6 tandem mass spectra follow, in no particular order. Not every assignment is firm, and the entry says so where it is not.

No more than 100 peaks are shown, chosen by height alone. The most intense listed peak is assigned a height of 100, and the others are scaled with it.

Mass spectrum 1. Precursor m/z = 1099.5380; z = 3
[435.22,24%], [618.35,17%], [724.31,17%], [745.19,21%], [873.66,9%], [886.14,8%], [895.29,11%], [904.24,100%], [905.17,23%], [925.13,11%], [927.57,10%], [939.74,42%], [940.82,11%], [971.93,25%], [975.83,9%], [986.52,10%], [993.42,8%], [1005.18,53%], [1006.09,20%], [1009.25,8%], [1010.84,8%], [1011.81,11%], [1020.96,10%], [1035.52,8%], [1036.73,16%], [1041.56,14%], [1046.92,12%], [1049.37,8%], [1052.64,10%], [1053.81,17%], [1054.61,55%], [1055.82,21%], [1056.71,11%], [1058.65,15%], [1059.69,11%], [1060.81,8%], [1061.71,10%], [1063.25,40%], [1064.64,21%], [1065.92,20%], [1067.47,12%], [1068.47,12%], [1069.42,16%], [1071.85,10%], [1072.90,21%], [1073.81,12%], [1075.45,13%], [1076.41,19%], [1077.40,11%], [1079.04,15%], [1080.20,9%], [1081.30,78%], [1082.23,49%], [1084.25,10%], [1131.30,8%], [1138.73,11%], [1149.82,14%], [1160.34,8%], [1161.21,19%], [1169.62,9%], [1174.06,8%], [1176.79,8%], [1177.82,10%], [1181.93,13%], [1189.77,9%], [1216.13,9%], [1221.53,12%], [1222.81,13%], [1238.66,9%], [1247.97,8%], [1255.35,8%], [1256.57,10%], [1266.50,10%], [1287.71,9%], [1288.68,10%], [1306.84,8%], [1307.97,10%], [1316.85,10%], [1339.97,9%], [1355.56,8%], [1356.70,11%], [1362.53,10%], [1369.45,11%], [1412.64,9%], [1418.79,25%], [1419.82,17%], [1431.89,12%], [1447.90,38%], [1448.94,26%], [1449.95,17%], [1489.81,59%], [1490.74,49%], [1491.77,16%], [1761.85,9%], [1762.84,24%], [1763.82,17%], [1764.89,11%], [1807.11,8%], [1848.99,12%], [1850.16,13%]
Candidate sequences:
1) WYPVQAGDAIWMAPYVPQWYAALGSTPTR with an M+1 precursor | 0.80
2) none of these | 0.20
Fragment annotation:
* 618.35 = y6
* 873.66 = y9
* 1036.73 = y10
* 1222.81 = y11
* 1447.90 = y13
* 1807.11 = y16
* 904.24 = y16 2+
* 939.74 = y17 2+
* 1005.18 = y18 2+
* 1287.71 = b11
* 1418.79 = b12
* 1489.81 = b13
* 1848.99 = b16
* 925.13 = b16 2+
* 1339.97 = b23 2+
* 1247.97 = y22 2+ or b21 2+
* 1419.82 = b12 M+1
* 1448.94 = y13 M+1
* 1490.74 = b13 M+1
* 1850.16 = b16 M+1

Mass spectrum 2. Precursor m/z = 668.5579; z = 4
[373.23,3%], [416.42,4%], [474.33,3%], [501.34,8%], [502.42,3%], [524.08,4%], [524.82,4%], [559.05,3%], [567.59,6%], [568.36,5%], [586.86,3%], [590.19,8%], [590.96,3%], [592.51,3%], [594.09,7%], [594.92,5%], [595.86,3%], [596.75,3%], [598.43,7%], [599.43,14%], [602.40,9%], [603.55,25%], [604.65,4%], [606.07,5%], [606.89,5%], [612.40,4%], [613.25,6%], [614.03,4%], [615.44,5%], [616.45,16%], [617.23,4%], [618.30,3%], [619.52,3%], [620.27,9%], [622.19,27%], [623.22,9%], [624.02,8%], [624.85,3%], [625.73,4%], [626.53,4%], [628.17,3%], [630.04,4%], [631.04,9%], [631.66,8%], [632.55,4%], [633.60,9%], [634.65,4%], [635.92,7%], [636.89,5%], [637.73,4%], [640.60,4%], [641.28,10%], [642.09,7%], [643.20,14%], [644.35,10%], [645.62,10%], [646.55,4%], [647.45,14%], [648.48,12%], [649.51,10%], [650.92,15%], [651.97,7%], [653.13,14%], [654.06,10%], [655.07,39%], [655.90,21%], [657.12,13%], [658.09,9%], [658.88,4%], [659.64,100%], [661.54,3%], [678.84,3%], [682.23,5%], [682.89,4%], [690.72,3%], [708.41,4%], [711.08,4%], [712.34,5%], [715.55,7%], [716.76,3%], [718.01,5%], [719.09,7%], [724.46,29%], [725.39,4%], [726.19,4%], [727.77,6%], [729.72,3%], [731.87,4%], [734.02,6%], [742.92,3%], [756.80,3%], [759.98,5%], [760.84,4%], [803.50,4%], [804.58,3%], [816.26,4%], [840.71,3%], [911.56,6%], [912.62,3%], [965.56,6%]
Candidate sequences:
1) HHGAAGAGTADTSAGTGTSASGTSGTPATGR with an M+1 precursor | 0.99
Fragment annotation:
* 501.34 = y5
* 659.64 = y7
* 603.55 = b14 2+
* 602.40 = y6 or b7
* 724.46 = b26 3+ or y17-H2O 2+
* 502.42 = y5 M+1

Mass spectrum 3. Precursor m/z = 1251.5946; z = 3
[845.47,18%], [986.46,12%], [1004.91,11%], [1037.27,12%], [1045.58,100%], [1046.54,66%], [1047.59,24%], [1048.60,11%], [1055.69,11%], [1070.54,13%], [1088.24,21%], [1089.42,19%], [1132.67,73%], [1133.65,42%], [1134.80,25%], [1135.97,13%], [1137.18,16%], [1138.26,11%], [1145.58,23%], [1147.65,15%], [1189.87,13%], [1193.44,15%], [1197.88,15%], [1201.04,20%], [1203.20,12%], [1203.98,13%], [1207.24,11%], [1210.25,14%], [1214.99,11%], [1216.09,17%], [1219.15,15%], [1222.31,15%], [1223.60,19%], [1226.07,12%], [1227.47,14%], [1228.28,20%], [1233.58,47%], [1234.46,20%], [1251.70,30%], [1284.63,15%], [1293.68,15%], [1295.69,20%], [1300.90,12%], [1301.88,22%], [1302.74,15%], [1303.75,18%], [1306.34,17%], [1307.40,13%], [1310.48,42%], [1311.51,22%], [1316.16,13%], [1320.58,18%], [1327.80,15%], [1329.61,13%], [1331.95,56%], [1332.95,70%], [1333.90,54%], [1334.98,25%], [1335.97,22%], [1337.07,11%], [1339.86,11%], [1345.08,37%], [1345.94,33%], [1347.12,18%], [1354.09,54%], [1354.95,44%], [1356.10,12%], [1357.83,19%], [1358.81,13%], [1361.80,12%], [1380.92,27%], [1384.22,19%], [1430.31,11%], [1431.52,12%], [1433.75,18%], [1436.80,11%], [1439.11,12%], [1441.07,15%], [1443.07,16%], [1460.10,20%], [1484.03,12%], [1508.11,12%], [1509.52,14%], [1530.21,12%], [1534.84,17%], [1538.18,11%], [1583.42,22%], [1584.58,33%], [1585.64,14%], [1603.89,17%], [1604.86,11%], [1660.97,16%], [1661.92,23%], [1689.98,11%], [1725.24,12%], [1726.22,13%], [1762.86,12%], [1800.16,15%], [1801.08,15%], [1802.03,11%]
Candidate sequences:
1) HWQAPEPADILVSELLGSFGDN[+0.9840]ELSPEC[+57.0215]LDGAQR with an M+1 precursor | 0.30
2) none of these | 0.70
Fragment annotation:
* 1045.58 = y9
* 1132.67 = y10
* 1145.58 = b10
* 1357.83 = b12
* 1800.16 = b16
* 1310.48 = b24 2+
* 1354.09 = b25 2+
* 1603.89 = b29 2+
* 1689.98 = b31 2+
* 1046.54 = y9 M+1
* 1133.65 = y10 M+1
* 1358.81 = b12 M+1
* 1801.08 = b16 M+1

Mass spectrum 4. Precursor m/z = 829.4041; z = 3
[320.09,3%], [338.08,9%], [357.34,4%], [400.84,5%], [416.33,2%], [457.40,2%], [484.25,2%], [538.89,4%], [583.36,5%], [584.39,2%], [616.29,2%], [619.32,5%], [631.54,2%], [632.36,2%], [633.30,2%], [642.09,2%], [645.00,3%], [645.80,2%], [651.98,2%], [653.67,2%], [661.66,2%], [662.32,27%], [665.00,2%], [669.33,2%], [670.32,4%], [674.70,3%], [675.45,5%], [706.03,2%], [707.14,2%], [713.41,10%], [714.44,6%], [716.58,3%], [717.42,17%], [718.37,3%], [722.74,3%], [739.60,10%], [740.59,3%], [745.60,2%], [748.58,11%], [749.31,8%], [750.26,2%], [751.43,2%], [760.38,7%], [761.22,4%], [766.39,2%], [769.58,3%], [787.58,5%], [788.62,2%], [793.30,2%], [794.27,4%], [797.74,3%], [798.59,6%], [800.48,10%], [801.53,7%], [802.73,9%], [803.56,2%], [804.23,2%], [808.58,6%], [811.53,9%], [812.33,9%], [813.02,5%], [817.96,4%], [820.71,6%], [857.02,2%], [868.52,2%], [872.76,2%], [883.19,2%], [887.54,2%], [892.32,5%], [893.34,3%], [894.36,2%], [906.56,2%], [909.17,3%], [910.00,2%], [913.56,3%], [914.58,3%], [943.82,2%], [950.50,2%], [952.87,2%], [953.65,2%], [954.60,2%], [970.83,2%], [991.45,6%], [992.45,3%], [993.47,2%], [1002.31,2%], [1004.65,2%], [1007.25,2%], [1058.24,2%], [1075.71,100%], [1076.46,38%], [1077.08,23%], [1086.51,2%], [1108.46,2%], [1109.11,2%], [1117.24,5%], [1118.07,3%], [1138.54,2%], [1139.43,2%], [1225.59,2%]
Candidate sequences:
1) RPTEVSC[+47.9847]AVM[+15.9949]SGQYLSPAELKR | 0.85
2) none of these | 0.15
Fragment annotation:
* 713.41 = y6
* 800.48 = y7
* 913.56 = y8
* 631.54 = y11 2+
* 748.58 = y13 2+
* 484.25 = b4
* 583.36 = b5
* 670.32 = b6
* 892.32 = b8
* 991.45 = b9
* 1138.54 = b10
* 887.54 = b16 2+
* 662.32 = y18-H2O 3+
* 338.08 = b3-NH3
* 739.60 = y13-H2O 2+ or y20-NH3 3+
* 584.39 = b5 M+1
* 893.34 = b8 M+1
* 992.45 = b9 M+1
* 1139.43 = b10 M+1

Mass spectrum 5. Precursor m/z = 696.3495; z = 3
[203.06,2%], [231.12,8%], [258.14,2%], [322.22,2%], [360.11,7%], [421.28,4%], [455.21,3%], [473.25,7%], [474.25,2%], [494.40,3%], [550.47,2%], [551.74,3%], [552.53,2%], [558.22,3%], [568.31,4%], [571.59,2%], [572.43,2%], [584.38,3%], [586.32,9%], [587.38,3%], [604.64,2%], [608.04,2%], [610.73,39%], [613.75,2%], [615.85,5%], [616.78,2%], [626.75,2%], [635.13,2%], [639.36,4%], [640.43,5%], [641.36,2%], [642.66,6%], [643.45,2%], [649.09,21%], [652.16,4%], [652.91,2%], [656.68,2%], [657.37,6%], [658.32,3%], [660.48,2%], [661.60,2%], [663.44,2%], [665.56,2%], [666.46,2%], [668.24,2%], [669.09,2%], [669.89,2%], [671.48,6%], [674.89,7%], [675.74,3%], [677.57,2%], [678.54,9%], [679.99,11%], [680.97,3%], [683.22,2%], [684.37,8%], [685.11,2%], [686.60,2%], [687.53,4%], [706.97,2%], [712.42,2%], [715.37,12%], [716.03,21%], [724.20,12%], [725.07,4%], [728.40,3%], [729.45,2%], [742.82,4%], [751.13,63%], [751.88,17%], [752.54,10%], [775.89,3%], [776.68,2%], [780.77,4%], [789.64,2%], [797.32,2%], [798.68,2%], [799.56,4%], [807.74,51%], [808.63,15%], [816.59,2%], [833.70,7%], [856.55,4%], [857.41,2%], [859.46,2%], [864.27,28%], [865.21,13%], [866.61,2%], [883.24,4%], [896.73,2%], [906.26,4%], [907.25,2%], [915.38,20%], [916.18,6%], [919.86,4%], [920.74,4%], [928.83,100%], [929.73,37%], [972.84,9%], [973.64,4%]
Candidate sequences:
1) TEELLAAQQDKM[+15.9949]QYVFR with an M+1 precursor | 0.99
Fragment annotation:
* 421.28 = y3
* 584.38 = y4
* 712.42 = y5
* 679.99 = y10 2+
* 715.37 = y11 2+
* 751.13 = y12 2+
* 807.74 = y13 2+
* 864.27 = y14 2+
* 928.83 = y15 2+
* 231.12 = b2
* 360.11 = b3
* 473.25 = b4
* 586.32 = b5
* 657.37 = b6
* 728.40 = b7
* 856.55 = b8
* 474.25 = b4 M+1
* 587.38 = b5 M+1
* 658.32 = b6 M+1
* 857.41 = b8 M+1

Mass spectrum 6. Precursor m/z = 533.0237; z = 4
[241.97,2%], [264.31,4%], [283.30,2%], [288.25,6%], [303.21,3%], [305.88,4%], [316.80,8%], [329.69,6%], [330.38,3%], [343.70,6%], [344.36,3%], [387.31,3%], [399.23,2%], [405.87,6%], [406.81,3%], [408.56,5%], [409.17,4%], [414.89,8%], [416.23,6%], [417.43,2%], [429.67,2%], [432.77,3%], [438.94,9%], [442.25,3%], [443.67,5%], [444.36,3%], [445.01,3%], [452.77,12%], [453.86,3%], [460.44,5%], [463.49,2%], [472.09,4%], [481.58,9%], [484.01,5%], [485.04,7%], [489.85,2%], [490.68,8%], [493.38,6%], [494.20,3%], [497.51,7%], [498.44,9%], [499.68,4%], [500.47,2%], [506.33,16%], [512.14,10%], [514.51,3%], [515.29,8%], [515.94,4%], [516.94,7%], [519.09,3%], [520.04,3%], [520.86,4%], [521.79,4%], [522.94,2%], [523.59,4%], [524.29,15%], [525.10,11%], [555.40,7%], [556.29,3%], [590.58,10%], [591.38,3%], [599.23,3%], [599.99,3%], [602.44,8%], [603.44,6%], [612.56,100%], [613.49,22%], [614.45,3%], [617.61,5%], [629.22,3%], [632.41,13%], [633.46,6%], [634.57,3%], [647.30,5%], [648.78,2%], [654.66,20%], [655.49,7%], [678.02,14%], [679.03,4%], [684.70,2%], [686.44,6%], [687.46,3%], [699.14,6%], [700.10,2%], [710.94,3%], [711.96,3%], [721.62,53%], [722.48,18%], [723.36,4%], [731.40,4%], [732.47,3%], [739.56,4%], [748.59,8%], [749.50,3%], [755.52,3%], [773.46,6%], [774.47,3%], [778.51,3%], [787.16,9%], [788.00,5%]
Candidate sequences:
1) LKEALMSMPEHEVPMSVAK with an M+2 precursor | 0.99
Fragment annotation:
* 632.41 = y6
* 316.80 = y6 2+
* 731.40 = y7
* 612.56 = y11 2+
* 678.02 = y12 2+
* 721.62 = y13 2+
* 481.58 = y13 3+
* 787.16 = y14 2+
* 442.25 = b4
* 686.44 = b6
* 773.46 = b7
* 452.77 = b8 2+
* 748.59 = b13 2+
* 633.46 = y6 M+1
* 687.46 = b6 M+1
* 774.47 = b7 M+1

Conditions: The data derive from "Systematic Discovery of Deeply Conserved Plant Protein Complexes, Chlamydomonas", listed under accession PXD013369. Species: Chlamydomonas reinhardtii. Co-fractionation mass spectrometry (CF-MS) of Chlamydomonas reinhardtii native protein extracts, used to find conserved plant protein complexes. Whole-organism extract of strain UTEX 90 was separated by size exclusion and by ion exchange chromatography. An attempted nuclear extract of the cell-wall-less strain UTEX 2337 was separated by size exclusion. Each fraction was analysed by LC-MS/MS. Digestion of the proteins employed trypsin. Fragment m/z values are accurate only to about 0.5.